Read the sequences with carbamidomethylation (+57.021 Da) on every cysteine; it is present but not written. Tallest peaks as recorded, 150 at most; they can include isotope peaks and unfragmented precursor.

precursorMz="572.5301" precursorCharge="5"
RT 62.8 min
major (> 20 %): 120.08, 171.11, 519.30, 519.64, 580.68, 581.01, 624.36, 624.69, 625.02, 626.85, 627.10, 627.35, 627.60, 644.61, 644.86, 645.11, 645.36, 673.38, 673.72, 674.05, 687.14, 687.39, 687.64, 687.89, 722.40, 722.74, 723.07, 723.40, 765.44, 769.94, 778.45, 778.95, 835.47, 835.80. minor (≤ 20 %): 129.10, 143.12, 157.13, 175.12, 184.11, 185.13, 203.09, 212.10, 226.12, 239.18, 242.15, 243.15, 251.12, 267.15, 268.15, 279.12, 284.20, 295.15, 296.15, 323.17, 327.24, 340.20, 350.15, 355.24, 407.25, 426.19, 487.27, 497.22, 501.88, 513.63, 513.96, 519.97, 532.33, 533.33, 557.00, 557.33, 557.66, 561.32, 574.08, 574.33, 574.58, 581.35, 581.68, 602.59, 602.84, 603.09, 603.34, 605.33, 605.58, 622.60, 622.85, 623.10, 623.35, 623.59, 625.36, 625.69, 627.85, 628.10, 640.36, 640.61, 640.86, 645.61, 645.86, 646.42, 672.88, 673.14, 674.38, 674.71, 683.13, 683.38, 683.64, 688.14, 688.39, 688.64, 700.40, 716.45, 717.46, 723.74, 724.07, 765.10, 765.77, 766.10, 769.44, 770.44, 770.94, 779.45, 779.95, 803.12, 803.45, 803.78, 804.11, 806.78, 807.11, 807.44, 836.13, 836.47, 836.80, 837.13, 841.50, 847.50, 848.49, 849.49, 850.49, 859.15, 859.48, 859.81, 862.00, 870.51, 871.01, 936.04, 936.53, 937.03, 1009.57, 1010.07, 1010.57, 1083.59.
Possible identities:
* LGLAPNKFFMAIPFIRPLRDWLSR: 98%
Elemental formula: C137H212N36O29S
Mass error: +7.0 ppm
Protein: m7GpppN-mRNA hydrolase (DCP2, Q8IU60)
Location: 218-241
Peak annotations: y1 = 175.12, y4 = 561.32, y12^2 = 778.45, y12^3 = 519.30, y13^3 = 557.00, y14^2 = 870.51, y14^3 = 580.68, y15^2 = 936.04, y15^3 = 624.36, y16^2 = 1009.57, y16^3 = 673.38, y17^3 = 722.40, y18^3 = 765.10, y19^3 = 803.12, y20^3 = 835.47, y21^3 = 859.15, b2 = 171.11, b3 = 284.20, b4 = 355.24, b8 = 841.50, y12-H2O^2 = 769.44, y12-NH3^2 = 769.94, y14-NH3^2 = 862.00, a2 = 143.12, a4 = 327.24, internal-GLA = 242.15, internal-PNK = 340.20, internal-FMA = 350.15, internal-FFM = 426.19, internal-PNKF = 487.27, internal-FFMA = 497.22, imm(F) = 120.08, y12^3 13C = 519.64, y12^3 13C2 = 519.97, y13^3 13C = 557.33, y13^3 13C2 = 557.66, y14^3 13C = 581.01, y14^3 13C2 = 581.35, y14^3 13C3 = 581.68, y15^3 13C = 624.69, y15^3 13C2 = 625.02, y15^3 13C3 = 625.36, y16^3 13C = 673.72, y16^3 13C2 = 674.05, y16^3 13C3 = 674.38, y17^3 13C = 722.74, y17^3 13C2 = 723.07, y17^3 13C3 = 723.40, y18^3 13C = 765.44, y18^3 13C2 = 765.77, y18^3 13C3 = 766.10, y12-NH3^2 13C = 770.44, y12-NH3^2 13C2 = 770.94, y12^2 13C = 778.95, y12^2 13C2 = 779.45, y12^2 13C3 = 779.95, y19^3 13C = 803.45, y19^3 13C2 = 803.78, y19^3 13C3 = 804.11, y20^3 13C = 835.80, y20^3 13C2 = 836.13, y20^3 13C3 = 836.47, y21^3 13C = 859.48, y21^3 13C2 = 859.81, y14^2 13C = 871.01, y15^2 13C = 936.53, y15^2 13C2 = 937.03, y16^2 13C = 1010.07, y16^2 13C2 = 1010.57

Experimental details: organism=Homo sapiens. The protein sample was treated with trypsin for digestion. Dissociation method: HCD.